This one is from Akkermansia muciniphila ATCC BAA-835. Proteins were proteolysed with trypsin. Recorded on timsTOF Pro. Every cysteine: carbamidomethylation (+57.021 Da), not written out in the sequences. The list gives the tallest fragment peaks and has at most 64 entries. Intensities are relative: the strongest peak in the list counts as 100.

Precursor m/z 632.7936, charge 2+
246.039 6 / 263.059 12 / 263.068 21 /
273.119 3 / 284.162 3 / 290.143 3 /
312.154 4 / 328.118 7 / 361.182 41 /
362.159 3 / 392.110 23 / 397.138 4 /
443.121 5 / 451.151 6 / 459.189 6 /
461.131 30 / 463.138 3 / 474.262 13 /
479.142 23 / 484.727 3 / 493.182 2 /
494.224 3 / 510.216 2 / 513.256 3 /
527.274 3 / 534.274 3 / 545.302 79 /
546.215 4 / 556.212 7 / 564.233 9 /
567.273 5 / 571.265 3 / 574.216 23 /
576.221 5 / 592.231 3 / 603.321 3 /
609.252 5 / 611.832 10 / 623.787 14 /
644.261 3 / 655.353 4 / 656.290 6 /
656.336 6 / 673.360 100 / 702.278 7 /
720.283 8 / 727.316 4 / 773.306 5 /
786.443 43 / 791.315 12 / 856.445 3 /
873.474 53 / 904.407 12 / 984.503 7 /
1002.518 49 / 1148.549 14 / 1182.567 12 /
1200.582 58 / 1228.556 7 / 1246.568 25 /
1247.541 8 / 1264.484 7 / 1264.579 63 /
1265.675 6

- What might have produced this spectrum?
  1) DM(ox)ESIQAIADR [0.99]

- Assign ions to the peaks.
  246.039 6 ? / 263.059 12 ? / 263.068 21 b2 /
273.119 3 y2-NH3 / 284.162 3 ? / 290.143 3 y2 /
312.154 4 ? / 328.118 7 ? / 361.182 41 y3 /
362.159 3 ? / 392.110 23 b3 / 397.138 4 ? /
443.121 5 ? / 451.151 6 ? / 459.189 6 ? /
461.131 30 b4-H2O / 463.138 3 ? / 474.262 13 y4 /
479.142 23 b4 / 484.727 3 ? / 493.182 2 ? /
494.224 3 ? / 510.216 2 ? / 513.256 3 ? /
527.274 3 ? / 534.274 3 ? / 545.302 79 y5 /
546.215 4 ? / 556.212 7 ? / 564.233 9 a5 /
567.273 5 ? / 571.265 3 ? / 574.216 23 b5-H2O /
576.221 5 ? / 592.231 3 b5 / 603.321 3 ? /
609.252 5 ? / 611.832 10 ? / 623.787 14 parent-H2O++ /
644.261 3 ? / 655.353 4 y6-H2O / 656.290 6 b6-CH4SO /
656.336 6 y6-NH3 / 673.360 100 y6 / 702.278 7 b6-H2O /
720.283 8 b6 / 727.316 4 ? / 773.306 5 b7-H2O /
786.443 43 y7 / 791.315 12 b7 / 856.445 3 y8-NH3 /
873.474 53 y8 / 904.407 12 b8 / 984.503 7 y9-H2O /
1002.518 49 y9 / 1148.549 14 ? / 1182.567 12 ? /
1200.582 58 ? / 1228.556 7 ? / 1246.568 25 ? /
1247.541 8 ? / 1264.484 7 ? / 1264.579 63 parent /
1265.675 6 ?